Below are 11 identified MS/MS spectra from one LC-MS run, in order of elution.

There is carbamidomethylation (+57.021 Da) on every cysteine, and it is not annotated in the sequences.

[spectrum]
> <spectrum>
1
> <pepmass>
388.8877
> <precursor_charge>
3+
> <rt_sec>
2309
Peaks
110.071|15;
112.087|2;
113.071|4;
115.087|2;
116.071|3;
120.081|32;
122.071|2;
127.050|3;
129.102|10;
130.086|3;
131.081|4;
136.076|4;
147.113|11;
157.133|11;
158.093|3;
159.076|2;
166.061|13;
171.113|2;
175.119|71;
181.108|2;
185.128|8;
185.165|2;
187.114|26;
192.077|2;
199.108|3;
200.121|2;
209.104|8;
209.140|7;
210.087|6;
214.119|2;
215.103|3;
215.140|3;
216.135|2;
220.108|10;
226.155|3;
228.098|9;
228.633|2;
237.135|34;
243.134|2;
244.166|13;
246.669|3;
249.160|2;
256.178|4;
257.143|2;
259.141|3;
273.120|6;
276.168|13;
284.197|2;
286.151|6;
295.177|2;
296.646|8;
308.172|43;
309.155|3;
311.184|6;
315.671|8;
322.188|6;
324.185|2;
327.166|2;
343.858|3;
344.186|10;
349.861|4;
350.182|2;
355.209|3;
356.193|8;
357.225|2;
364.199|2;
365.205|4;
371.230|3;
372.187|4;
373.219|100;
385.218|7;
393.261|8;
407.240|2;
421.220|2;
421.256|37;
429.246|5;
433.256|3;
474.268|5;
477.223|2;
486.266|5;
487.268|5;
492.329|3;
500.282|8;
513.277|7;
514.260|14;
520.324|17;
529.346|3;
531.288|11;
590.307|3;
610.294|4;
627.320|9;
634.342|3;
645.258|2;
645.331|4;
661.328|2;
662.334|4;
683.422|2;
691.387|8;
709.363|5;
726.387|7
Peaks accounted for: 175.12 (y1), 276.17 (y2), 373.22 (y3), 187.11 (y3^2+), 474.27 (y4), 531.29 (y5), 645.33 (y6), 429.25 (y8^2+), 237.14 (b2), 308.17 (b3), 421.26 (b4), 520.32 (b5), 691.39 (b7), 158.09 (y1-17), 259.14 (y2-17), 355.21 (y3-18), 356.19 (y3-17), 228.63 (y4-18^2+), 513.28 (y5-18), 514.26 (y5-17), 257.14 (y5-18^2+), 627.32 (y6-18), 726.39 (y7-18), 209.14 (a2), 393.26 (a4), 492.33 (a5), 131.08 (GT-28 internal), 157.13 (AI-28 internal), 159.08 (GT internal), 171.11 (TP-28 internal), 181.11 (HA-28 internal), 185.13 (AI internal), 199.11 (TP internal), 209.10 (HA internal), 214.12 (VN internal), 273.12 (NGT internal), 284.20 (AIV internal), 322.19 (HAI internal), 372.19 (VNGT internal), 110.07 (H immonium), 112.09 (R-17 immonium)
Best candidate: VHAIVNGTPTR
P(correct): 0.99
Mods: none | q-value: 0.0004 | Order taken from the database: V1-H2

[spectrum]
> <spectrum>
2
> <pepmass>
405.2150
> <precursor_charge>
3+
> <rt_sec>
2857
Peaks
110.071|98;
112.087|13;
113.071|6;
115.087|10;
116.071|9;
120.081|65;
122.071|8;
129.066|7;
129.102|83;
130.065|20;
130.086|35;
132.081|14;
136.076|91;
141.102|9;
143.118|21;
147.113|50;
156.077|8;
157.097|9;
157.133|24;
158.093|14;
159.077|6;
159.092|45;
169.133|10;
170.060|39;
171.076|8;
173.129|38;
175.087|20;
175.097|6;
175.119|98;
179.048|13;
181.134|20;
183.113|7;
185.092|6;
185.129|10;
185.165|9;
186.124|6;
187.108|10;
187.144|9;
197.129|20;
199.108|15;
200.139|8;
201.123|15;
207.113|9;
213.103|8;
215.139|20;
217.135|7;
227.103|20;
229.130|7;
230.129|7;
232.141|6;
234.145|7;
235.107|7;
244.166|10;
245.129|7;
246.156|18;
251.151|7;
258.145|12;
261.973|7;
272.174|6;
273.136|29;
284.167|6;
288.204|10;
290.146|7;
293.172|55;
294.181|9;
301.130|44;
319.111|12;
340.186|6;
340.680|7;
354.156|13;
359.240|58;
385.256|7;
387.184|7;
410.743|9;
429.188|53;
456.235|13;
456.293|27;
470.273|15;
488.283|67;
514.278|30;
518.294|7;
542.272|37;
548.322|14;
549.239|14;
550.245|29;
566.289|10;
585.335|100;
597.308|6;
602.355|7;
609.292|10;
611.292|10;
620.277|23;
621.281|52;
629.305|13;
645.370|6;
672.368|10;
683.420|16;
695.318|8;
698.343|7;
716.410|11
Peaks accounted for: 175.12 (y1), 246.16 (y2), 359.24 (y3), 488.28 (y4), 585.34 (y5), 293.17 (y5^2+), 672.37 (y6), 301.13 (b2), 429.19 (b4), 542.27 (b5), 629.31 (b6), 158.09 (y1-17), 229.13 (y2-17), 470.27 (y4-18), 284.17 (y5-18^2+), 354.16 (b3-18), 611.29 (b6-18), 273.14 (a2), 514.28 (a5), 129.07 (AG internal), 157.10 (SP-28 internal), 157.13 (LA-28 internal), 173.13 (IS-28 internal), 183.11 (IS-18 internal), 185.09 (SP internal), 185.13 (LA internal), 199.11 (PE-28 internal), 201.12 (IS internal), 207.11 (YA-28 internal), 227.10 (PE internal), 235.11 (YA internal), 258.15 (GIS internal), 340.19 (PEL internal), 110.07 (H immonium), 112.09 (R-17 immonium), 136.08 (Y immonium)
Best candidate: HYAGISPELAR
P(correct): 0.99
Mods: none | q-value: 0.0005 | Order taken from the database: H1-Y2, A3-G4

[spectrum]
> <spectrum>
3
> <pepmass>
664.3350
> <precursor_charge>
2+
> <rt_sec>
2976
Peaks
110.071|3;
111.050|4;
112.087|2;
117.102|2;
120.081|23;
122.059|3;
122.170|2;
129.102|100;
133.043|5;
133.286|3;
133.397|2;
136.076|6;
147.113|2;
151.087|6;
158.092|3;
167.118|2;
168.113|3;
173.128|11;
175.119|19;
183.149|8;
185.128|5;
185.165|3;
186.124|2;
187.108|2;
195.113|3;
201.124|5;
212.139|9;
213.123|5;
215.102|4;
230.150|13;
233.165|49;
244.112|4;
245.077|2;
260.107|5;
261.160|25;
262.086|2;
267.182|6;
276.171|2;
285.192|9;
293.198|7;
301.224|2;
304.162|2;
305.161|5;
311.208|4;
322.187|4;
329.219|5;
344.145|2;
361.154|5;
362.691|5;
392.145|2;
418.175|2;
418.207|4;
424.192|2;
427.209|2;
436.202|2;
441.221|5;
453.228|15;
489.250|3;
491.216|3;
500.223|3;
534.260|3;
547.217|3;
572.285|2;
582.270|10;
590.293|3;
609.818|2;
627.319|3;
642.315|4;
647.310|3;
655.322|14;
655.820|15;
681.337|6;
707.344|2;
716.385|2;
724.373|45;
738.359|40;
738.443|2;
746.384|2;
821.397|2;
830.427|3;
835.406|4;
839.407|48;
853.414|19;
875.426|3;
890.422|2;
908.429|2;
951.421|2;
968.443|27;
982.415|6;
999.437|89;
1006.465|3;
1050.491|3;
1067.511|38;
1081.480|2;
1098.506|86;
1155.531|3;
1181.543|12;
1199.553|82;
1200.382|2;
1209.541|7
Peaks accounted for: 175.12 (y1), 304.16 (y2), 441.22 (y3), 627.32 (y5), 724.37 (y6), 362.69 (y6^2+), 853.41 (y7), 427.21 (y7^2+), 968.44 (y8), 1067.51 (y9), 534.26 (y9^2+), 261.16 (b2), 158.09 (y1-17), 424.19 (y3-17), 305.16 (y5-18^2+), 707.34 (y6-17), 835.41 (y7-18), 418.21 (y7-18^2+), 951.42 (y8-17), 1050.49 (y9-17), 233.17 (a2), 655.82 (precursor-17^2+), 344.15 (VDE internal), 110.07 (H immonium), 112.09 (R-17 immonium), 120.08 (F immonium)
Best candidate: FIVDEPSVHER
P(correct): 0.99
Mods: none | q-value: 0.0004 | Order taken from the database: F1-I2, S7-V8
Apparently also in the isolation window: KTVCTGVEMFR (2+, m/z 664.33): 230.15 (b2), 322.19 (y2), 329.22 (b3), 453.23 (y3), 489.25 (b4), 582.27 (y4), 590.29 (b5), 681.34 (y5), 738.36 (y6), 746.38 (b7), 839.41 (y7), 875.43 (b8), 999.44 (y8), 1006.47 (b9), 1098.51 (y9), 1199.55 (y10)

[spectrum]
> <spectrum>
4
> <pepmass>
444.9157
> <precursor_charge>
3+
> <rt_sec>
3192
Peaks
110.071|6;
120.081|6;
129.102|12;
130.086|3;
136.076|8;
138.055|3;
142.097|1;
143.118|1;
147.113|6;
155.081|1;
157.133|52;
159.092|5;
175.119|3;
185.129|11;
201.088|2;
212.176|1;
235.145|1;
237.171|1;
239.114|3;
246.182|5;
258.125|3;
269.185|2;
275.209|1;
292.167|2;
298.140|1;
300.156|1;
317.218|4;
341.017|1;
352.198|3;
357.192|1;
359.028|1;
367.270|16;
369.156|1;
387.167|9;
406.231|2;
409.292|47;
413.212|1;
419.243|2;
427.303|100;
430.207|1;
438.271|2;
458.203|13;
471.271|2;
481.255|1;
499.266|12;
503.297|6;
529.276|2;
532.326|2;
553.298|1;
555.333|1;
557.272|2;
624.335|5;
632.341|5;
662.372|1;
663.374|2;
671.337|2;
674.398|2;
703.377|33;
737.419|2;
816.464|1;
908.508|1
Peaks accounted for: 147.11 (y1), 275.21 (y2), 438.27 (y3), 553.30 (y4), 624.34 (y5), 737.42 (y6), 239.11 (b2), 352.20 (b3), 499.27 (b4), 129.10 (y1-18), 130.09 (y1-17), 816.46 (y7-18), 481.26 (b4-18), 471.27 (a4), 110.07 (H immonium), 120.08 (F immonium), 136.08 (Y immonium)
Best candidate: HTLFPLADYKK
P(correct): 0.90
Mods: none | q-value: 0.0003 | Order taken from the database: H1-T2

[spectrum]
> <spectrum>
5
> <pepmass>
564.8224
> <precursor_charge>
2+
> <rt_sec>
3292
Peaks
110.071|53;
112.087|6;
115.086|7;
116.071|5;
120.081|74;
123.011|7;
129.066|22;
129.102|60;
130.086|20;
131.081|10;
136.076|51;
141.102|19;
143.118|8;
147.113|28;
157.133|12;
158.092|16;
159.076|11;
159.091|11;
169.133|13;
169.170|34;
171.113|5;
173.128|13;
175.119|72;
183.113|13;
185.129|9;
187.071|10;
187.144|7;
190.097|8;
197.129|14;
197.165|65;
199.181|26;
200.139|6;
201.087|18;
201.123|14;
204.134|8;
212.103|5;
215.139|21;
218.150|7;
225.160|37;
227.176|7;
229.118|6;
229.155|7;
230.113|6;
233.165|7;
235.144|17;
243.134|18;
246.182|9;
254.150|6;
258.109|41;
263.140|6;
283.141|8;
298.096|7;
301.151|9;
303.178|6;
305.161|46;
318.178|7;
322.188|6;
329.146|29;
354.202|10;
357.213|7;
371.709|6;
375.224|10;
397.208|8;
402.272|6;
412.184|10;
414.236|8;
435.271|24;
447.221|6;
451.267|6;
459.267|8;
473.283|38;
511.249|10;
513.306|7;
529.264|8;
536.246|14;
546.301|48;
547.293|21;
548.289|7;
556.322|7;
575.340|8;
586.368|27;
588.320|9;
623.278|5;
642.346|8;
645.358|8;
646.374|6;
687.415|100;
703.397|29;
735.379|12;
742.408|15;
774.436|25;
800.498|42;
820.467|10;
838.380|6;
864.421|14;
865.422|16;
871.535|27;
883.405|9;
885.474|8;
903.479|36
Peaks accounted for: 175.12 (y1), 303.18 (y2), 473.28 (y4), 586.37 (y5), 687.42 (y6), 800.50 (y7), 871.54 (y8), 129.07 (b2), 258.11 (b3), 329.15 (b4), 158.09 (y1-17), 230.11 (a3), 301.15 (a4), 112.09 (R-17 immonium)
Best candidate: AGEAITLGIQR
P(correct): 0.99
Mods: none | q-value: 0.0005 | Order taken from the database: A1-G2, G8-I9
Apparently also in the isolation window: LLSNHIAAMPVVENGK (3+, m/z 564.98): 147.11 (y1), 204.13 (y2), 227.18 (b2), 318.18 (y3), 447.22 (y4), 645.36 (y6), 742.41 (y7), 820.47 (b8)

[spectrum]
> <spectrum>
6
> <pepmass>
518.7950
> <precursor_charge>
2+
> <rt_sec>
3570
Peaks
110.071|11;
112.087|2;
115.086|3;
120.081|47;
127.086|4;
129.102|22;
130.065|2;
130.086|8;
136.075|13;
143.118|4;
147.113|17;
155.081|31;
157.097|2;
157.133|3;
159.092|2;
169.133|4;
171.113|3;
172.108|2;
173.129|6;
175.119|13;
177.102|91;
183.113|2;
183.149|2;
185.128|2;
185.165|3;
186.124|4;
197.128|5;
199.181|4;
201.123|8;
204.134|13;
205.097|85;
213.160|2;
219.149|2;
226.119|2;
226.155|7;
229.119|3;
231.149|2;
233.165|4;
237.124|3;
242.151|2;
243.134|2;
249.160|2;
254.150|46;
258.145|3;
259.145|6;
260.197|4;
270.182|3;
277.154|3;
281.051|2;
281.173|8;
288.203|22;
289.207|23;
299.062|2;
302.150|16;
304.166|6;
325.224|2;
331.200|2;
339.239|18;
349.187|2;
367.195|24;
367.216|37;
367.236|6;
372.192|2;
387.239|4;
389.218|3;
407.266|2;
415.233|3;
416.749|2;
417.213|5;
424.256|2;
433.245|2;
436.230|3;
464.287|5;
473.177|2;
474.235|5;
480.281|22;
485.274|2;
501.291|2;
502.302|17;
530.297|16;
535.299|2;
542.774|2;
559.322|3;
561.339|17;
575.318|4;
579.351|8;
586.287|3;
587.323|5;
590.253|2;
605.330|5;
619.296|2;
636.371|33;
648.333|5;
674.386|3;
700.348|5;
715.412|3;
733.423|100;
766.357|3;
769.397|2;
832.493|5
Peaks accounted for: 147.11 (y1), 204.13 (y2), 367.20 (y3), 480.28 (y4), 579.35 (y5), 636.37 (y6), 733.42 (y7), 367.22 (y7^2+), 832.49 (y8), 416.75 (y8^2+), 205.10 (b2), 304.17 (b3), 129.10 (y1-18), 130.09 (y1-17), 186.12 (y2-18), 349.19 (y3-18), 177.10 (a2), 127.09 (PG-28 internal), 155.08 (PG internal), 157.10 (GV internal), 169.13 (VP-28 internal), 185.17 (VI-28 internal), 197.13 (VP internal), 213.16 (VI internal), 249.16 (IY-28 internal), 254.15 (VPG internal), 270.18 (GVI internal), 277.15 (IY internal), 367.24 (PGVI internal), 433.25 (GVIY internal), 530.30 (PGVIY internal), 587.32 (PGVIYG internal), 120.08 (F immonium), 136.08 (Y immonium)
Best candidate: GFVPGVIYGK
P(correct): 0.99
Mods: none | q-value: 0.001 | Order taken from the database: G1-F2

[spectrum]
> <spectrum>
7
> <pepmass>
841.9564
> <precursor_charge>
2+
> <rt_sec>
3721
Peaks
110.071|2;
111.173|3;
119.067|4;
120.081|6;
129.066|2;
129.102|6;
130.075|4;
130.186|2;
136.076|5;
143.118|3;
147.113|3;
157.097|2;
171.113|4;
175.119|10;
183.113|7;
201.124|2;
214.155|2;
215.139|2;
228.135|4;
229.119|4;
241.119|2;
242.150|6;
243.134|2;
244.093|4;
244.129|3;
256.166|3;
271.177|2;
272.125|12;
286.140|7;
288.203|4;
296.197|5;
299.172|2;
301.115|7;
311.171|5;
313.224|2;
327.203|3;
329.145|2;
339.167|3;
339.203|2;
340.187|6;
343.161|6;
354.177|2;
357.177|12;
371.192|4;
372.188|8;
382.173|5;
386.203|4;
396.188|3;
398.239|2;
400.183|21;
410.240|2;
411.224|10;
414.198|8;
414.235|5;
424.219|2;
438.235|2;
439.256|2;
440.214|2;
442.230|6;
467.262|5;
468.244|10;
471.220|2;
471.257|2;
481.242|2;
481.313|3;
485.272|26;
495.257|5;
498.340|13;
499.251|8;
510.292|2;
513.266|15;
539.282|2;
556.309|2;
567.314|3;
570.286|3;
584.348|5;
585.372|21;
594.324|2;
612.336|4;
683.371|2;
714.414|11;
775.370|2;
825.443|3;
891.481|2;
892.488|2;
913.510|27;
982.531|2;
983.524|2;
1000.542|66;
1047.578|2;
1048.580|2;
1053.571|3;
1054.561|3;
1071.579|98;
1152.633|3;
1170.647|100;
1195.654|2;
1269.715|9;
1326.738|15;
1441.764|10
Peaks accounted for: 175.12 (y1), 288.20 (y2), 498.34 (y4), 585.37 (y5), 714.41 (y6), 913.51 (y8), 1000.54 (y9), 1071.58 (y10), 1170.65 (y11), 1269.72 (y12), 1326.74 (y13), 1441.76 (y14), 129.07 (b2), 242.15 (b3), 357.18 (b4), 414.20 (b5), 513.27 (b6), 612.34 (b7), 683.37 (b8), 271.18 (y2-17), 481.31 (y4-17), 825.44 (y7-17), 982.53 (y9-18), 983.52 (y9-17), 1053.57 (y10-18), 1054.56 (y10-17), 1152.63 (y11-18), 339.17 (b4-18), 396.19 (b5-18), 495.26 (b6-18), 594.32 (b7-18), 214.16 (a3), 386.20 (a5), 485.27 (a6), 129.10 (GV-28 internal), 143.12 (GI-28 internal), 157.10 (GV internal), 171.11 (GI internal), 201.12 (ID-28 internal), 229.12 (ID internal), 256.17 (GVV internal), 272.13 (DGV internal), 286.14 (GID internal), 327.20 (GVVA internal), 329.15 (AQE internal), 343.16 (GIDG internal), 371.19 (DGVV internal)
Best candidate: AGIDGVVASAQESPILR
P(correct): 0.99
Mods: none | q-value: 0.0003 | Order taken from the database: A1-G2, A10-Q11, P14-I15

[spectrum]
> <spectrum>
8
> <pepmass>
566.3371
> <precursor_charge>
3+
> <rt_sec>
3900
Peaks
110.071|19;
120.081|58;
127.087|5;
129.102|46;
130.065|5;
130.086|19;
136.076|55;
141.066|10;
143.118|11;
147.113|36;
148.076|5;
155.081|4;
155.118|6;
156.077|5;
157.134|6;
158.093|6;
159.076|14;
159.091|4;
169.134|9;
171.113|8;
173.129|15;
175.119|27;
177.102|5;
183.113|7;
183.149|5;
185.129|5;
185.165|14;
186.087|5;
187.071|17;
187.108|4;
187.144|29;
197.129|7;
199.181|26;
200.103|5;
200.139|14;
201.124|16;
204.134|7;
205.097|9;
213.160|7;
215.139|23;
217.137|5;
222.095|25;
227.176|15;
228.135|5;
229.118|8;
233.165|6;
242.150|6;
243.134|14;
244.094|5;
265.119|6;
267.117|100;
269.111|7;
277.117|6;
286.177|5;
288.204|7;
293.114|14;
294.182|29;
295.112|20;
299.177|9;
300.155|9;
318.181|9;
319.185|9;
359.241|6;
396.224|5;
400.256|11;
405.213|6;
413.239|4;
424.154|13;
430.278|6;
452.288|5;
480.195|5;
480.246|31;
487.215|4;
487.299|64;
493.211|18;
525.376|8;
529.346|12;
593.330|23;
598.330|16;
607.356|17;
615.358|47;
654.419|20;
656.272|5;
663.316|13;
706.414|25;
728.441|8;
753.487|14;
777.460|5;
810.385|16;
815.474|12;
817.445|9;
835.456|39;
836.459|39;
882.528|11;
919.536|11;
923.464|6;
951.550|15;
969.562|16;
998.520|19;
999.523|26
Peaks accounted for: 175.12 (y1), 288.20 (y2), 359.24 (y3), 430.28 (y4), 487.30 (y5), 615.36 (y6), 728.44 (y7), 815.47 (y8), 525.38 (b5), 654.42 (b6), 753.49 (b7), 882.53 (b8), 969.56 (b9), 158.09 (y1-17), 598.33 (y6-17), 951.55 (b9-18)
Best candidate: KGLLLEVESLQGAAIR
P(correct): 0.99
Mods: none | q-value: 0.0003 | Order taken from the database: K1-L5
Apparently also in the isolation window: MYELLGEFK (2+, m/z 565.28): 147.11 (y1), 294.18 (y2), 295.11 (b2), 424.15 (b3), 480.25 (y4), 593.33 (y5), 706.41 (y6), 835.46 (y7), 998.52 (y8)

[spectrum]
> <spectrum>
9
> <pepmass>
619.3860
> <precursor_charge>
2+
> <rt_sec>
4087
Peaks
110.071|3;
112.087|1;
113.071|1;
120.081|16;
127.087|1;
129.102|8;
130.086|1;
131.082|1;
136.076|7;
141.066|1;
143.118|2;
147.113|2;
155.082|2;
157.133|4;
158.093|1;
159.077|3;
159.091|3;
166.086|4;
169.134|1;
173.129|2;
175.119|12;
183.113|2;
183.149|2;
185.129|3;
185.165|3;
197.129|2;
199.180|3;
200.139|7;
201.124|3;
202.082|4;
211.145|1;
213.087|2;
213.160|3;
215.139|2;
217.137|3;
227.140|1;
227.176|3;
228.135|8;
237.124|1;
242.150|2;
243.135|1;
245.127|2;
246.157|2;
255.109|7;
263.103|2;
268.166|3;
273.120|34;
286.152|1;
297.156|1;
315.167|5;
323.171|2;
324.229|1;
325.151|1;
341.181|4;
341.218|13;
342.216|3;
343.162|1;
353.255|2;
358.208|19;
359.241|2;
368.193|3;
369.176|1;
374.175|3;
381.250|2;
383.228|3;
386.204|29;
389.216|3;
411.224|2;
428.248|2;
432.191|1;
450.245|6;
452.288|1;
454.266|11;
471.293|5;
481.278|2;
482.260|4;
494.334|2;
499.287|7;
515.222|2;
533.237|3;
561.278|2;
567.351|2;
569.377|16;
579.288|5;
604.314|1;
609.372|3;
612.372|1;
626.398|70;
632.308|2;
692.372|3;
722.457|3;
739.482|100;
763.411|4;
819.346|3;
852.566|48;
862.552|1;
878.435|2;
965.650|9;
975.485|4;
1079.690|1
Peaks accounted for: 175.12 (y1), 246.16 (y2), 359.24 (y3), 569.38 (y5), 626.40 (y6), 739.48 (y7), 852.57 (y8), 965.65 (y9), 1079.69 (y10), 159.08 (b2), 273.12 (b3), 386.20 (b4), 499.29 (b5), 612.37 (b6), 158.09 (y1-17), 342.22 (y3-17), 609.37 (y6-17), 722.46 (y7-17), 141.07 (b2-18), 255.11 (b3-18), 368.19 (b4-18), 369.18 (b4-17), 481.28 (b5-18), 482.26 (b5-17), 131.08 (a2), 245.13 (a3), 358.21 (a4), 471.29 (a5), 127.09 (GP-28 internal), 155.08 (GP internal), 157.13 (LA-28 internal), 183.15 (PI-28 internal), 185.13 (LA internal), 199.18 (LI-28 internal), 200.14 (NL-28 internal), 202.08 (SN internal), 211.15 (PI internal), 227.18 (LI internal), 228.14 (NL internal), 268.17 (LGP internal), 297.16 (SNL-18 internal), 315.17 (SNL internal), 324.23 (PIL internal), 341.22 (NLI internal), 381.25 (ILGP internal), 428.25 (SNLI internal), 112.09 (R-17 immonium)
Best candidate: ASNLILGPILAR
P(correct): 0.99
Mods: none | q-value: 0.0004 | Order taken from the database: A1-S2, P8-I9

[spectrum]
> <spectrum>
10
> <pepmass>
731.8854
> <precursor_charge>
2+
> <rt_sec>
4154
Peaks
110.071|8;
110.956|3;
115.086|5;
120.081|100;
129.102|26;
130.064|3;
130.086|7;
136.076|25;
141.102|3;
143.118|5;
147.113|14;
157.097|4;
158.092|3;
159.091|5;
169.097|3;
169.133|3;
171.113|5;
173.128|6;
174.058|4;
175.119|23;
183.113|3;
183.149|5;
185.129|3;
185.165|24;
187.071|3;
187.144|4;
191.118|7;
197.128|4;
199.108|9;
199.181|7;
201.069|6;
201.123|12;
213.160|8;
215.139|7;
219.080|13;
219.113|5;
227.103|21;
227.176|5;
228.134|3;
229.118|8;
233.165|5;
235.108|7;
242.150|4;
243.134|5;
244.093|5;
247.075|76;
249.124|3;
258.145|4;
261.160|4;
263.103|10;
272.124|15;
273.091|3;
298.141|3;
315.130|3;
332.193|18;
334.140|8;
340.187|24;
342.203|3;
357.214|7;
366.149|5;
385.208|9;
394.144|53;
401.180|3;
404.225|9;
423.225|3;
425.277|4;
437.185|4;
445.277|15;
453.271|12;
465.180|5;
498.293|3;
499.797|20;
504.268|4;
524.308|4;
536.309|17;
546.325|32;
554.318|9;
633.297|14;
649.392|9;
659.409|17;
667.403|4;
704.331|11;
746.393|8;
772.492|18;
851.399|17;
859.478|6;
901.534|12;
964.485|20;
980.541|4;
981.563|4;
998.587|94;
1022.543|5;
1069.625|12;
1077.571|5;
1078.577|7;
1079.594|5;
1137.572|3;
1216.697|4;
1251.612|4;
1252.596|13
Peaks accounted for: 147.11 (y1), 332.19 (y3), 445.28 (y4), 546.33 (y5), 659.41 (y6), 772.49 (y7), 901.53 (y8), 998.59 (y9), 499.80 (y9^2+), 1069.63 (y10), 1216.70 (y11), 247.08 (b2), 394.14 (b3), 465.18 (b4), 129.10 (y1-18), 130.09 (y1-17), 258.15 (y2-17), 981.56 (y9-17), 219.08 (a2), 366.15 (a3), 437.19 (a4), 141.10 (AP-28 internal), 143.12 (IG-28 internal), 169.10 (AP internal), 171.11 (IG internal), 187.14 (IT-28 internal), 191.12 (FA-28 internal), 197.13 (IT-18 internal), 199.11 (PE-28 internal), 199.18 (LI-28 internal), 215.14 (IT internal), 219.11 (FA internal), 227.10 (PE internal), 227.18 (LI internal), 235.11 (DF-28 internal), 243.13 (EL internal), 263.10 (DF internal), 298.14 (APE internal), 334.14 (DFA internal), 340.19 (PEL internal), 453.27 (PELI internal), 554.32 (PELIT internal), 667.40 (PELITI internal), 120.08 (F immonium)
Best candidate: MDFAPELITIGQK
P(correct): 0.99
Mods: none | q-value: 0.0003 | Order taken from the database: M1-D2, G11-Q12

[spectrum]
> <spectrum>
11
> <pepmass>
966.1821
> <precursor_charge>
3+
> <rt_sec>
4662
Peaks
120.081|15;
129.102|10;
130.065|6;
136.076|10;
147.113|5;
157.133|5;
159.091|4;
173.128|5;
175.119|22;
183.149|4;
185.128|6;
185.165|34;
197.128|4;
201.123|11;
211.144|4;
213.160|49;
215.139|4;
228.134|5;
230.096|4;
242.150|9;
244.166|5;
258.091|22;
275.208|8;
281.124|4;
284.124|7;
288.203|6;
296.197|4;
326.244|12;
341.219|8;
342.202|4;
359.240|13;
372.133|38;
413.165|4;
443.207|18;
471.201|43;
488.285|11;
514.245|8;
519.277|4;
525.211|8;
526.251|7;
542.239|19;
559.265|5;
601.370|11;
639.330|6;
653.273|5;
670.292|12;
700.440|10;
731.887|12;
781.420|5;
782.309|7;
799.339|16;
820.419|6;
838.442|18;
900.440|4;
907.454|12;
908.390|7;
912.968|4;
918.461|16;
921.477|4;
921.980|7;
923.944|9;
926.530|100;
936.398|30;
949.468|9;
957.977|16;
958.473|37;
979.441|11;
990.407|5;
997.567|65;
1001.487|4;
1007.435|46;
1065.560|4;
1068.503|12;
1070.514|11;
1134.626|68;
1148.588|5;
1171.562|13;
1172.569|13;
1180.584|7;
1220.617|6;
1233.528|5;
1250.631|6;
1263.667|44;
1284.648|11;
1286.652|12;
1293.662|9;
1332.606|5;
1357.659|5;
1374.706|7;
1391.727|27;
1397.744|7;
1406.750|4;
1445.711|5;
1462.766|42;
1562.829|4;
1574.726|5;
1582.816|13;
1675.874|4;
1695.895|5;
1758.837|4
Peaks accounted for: 147.11 (y1), 275.21 (y2), 519.28 (y4), 820.42 (y7), 907.45 (y8), 1070.51 (y9), 1171.56 (y10), 1284.65 (y11), 1397.74 (y12), 1582.82 (y14), 1695.90 (y15), 1148.59 (y22^2+), 1250.63 (y24^2+), 213.16 (b2), 326.24 (b3), 601.37 (b6), 129.10 (y1-18), 185.17 (a2), 120.08 (F immonium), 136.08 (Y immonium), 1172.57 (y10 isotope)
Best candidate: IVIAGFGGQGVMALGQLLTYSGMIEDKK
P(correct): 0.99
Mods: none | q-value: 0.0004 | Order taken from the database: I1-V2, G5-F6, G7-A13, G15-Q16, G22-I24, E25-D26

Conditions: Protease: trypsin. Fragmentation: HCD; instrument: Orbitrap Exploris 480.